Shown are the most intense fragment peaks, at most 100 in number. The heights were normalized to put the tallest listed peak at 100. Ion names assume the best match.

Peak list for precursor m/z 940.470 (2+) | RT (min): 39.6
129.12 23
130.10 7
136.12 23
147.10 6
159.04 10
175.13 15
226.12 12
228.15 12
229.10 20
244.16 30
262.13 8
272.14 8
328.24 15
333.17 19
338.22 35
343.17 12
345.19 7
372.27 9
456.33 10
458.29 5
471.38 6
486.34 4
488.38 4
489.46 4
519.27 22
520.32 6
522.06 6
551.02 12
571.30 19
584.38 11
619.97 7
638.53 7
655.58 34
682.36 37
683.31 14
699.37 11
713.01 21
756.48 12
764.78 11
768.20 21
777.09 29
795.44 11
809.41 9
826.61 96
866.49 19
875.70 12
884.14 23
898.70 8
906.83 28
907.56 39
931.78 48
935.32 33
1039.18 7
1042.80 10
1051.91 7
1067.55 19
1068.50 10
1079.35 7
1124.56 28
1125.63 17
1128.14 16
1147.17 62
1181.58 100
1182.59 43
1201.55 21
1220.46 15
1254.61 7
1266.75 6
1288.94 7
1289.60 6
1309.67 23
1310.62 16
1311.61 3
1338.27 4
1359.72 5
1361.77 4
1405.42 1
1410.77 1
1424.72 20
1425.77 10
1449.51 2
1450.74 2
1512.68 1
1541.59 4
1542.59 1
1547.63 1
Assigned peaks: 175.13 (y1 +R), 262.13 (y2 +S), 333.17 (y3 +A), 519.27 (y4 +W), 682.36 (y5 +Y), 795.44 (y6 +I), 866.49 (y7 +A), 1067.55 (y9 +SN), 1124.56 (y10 +G), 1181.58 (y11 +G), 1309.67 (y12 +K), 655.58 (y12++), 1424.72 (y13 +D), 713.01 (y13++), 777.09 (y14++ +Q), 826.61 (y15++ +V), 884.14 (y16++ +D), 229.10 (b2 +ID), 328.24 (b3 +V), 456.33 (b4 +Q), 571.30 (b5 +D), 699.37 (b6 +K), 756.48 (b7 +G), 1361.77 (b13), 244.16 (y2-H2O), 931.78 (precursor-H2O++), 136.12 (Imm-Y), 159.04 (Imm-W), 520.32 (y4 13C), 683.31 (y5 13C), 1125.63 (y10 13C), 1182.59 (y11 13C), 1310.62 (y12 13C), 1425.77 (y13 13C)
Putative IDs: {"IDVQDKGGSNAIYWASR": "99%"}
Formula: C82H126N24O27
Monoisotopic mass: 1878.9224 Da
Intensity explained: 59%
Bonds covered: 15 of 16
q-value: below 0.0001
Species: Mus musculus

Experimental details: Sample: Mus musculus. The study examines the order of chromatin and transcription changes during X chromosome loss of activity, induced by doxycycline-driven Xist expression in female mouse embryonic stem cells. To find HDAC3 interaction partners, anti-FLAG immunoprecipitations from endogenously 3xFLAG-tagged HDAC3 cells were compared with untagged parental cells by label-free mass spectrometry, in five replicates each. Sample conditions: strain: TX1072 female embryonic stem cell line or derived clone; material: embryonic stem cell nuclear extract; extract: anti-FLAG immunoprecipitation, on-bead digest. The protease here was trypsin. Instrument and fragmentation method: Orbitrap Fusion, HCD. Fragment m/z values are accurate only to about 0.5.